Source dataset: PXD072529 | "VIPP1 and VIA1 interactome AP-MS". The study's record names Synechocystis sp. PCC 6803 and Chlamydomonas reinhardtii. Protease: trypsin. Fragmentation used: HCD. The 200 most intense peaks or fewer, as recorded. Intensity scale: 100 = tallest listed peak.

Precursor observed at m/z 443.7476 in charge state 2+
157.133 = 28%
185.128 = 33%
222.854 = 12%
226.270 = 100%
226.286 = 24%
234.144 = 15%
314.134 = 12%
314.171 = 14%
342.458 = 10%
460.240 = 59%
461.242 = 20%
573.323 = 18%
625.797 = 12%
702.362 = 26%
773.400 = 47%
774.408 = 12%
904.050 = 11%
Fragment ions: {"234.14": "y2", "460.24": "y4", "573.32": "y5", "702.36": "y6", "773.40": "y7", "185.13": "b2", "314.17": "b3", "157.13": "a2", "314.13": "internal PES", "461.24": "y4 M+1", "774.41": "y7 M+1"}
Proposed peptide: IAELPESK
Probability: 99%
Modifications: none
Formula: C39H67N9O14
Precursor mass error: -0.1 ppm
Matched intensity: 63%
Bonds covered: 5 of 7
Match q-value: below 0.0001
Protein match: Elongation factor 3 (CHLRE_04g222700v5, A8ISZ1)
Taxon: Chlamydomonas reinhardtii
Precursor neutral mass: 885.481 Da
Stretches of unproven order: P5-E6, S7-K8